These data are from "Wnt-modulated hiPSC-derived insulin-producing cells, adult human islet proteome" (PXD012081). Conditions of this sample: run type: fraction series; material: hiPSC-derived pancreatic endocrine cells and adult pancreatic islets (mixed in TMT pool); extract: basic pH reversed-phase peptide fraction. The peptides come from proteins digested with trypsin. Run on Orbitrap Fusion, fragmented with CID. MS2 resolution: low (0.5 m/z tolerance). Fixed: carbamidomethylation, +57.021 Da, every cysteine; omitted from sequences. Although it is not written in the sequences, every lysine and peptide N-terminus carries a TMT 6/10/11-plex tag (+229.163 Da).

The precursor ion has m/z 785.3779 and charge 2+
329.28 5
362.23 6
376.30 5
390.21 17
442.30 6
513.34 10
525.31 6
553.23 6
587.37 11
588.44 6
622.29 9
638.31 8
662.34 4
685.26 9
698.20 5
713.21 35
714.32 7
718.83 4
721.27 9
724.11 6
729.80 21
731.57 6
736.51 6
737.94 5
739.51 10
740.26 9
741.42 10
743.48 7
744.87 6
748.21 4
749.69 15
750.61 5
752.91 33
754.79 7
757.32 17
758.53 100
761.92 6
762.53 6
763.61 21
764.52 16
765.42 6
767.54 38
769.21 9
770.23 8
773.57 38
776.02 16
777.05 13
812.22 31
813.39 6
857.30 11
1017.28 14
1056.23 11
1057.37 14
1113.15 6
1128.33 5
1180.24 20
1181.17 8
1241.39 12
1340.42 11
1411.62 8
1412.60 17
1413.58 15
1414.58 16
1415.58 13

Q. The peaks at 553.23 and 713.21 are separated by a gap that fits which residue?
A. Here the gap is 159.98, a match for cysteine (C) with carbamidomethylation with its residue mass of 160.03.

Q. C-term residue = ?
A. R, that is, arginine.

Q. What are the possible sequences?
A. CYCVPGFQGPR
Estimated confidence: 99%
Runners-up: none in contention

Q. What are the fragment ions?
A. y3 = 329.28; y7 = 758.53; y8 = 857.30; y9 = 1017.28; y10 = 1180.24; b1 = 390.21; b2 = 553.23; b3 = 713.21; b4 = 812.22; b8 = 1241.39; a1 = 362.23; a2 = 525.31; a3 = 685.26; b3 iso1 = 714.32; b4 iso1 = 813.39; y10 iso1 = 1181.17

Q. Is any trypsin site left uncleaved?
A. None were missed.

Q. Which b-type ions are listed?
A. b1, b2, b3, b4 and b8.

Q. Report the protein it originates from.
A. Protein crumbs homolog 2 (CRB2, Q5IJ48), residues 94 to 104.

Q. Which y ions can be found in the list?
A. y3, y7, y8, y9 and y10.